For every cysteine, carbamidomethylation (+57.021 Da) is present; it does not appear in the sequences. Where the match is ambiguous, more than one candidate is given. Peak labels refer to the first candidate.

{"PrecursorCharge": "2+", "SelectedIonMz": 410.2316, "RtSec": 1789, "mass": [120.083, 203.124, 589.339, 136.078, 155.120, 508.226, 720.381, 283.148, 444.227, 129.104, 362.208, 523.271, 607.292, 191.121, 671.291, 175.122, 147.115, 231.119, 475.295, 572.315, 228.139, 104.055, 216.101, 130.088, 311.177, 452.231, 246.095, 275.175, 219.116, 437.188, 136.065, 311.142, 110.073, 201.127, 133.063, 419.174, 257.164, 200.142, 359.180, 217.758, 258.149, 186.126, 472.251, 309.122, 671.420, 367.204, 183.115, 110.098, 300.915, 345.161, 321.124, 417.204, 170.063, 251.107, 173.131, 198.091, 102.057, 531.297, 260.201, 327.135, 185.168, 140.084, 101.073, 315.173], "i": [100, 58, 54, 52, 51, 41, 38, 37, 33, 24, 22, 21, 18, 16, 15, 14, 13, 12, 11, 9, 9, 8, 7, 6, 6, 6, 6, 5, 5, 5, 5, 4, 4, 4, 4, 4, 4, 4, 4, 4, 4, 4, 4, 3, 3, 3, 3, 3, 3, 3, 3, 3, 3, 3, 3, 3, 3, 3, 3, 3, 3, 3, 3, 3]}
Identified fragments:
147.115 y1 +K
275.175 y2 +Q
362.208 y3 +S
475.295 y4 +L
589.339 y5 +N
720.381 y6 +M
231.119 b2 +VM
345.161 b3 +N
129.104 y1-H2O
130.088 y1-NH3
257.164 y2-H2O
258.149 y2-NH3
572.315 y5-NH3
203.124 a2
315.173 internal-NLS
359.180 internal-MNL
101.073 immonium Q
104.055 immonium M
What it could be:
1) VMNLSQK: 0.99
Calculated mass: 818.4320 Da; Mass error: +20.3 ppm; Matched intensity: 34%; Cleavages seen: 6 of 6; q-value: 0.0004; Observed mass: 818.449 Da; Order not shown by the fragments: none

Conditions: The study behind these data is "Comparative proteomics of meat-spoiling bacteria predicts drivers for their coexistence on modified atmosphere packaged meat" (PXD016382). Conditions of this sample: material: bacterial cells; medium: meat simulation medium; time: exponential growth phase. Proteolytic enzyme: trypsin. Recorded with HCD fragmentation (instrument: Q Exactive HF-X).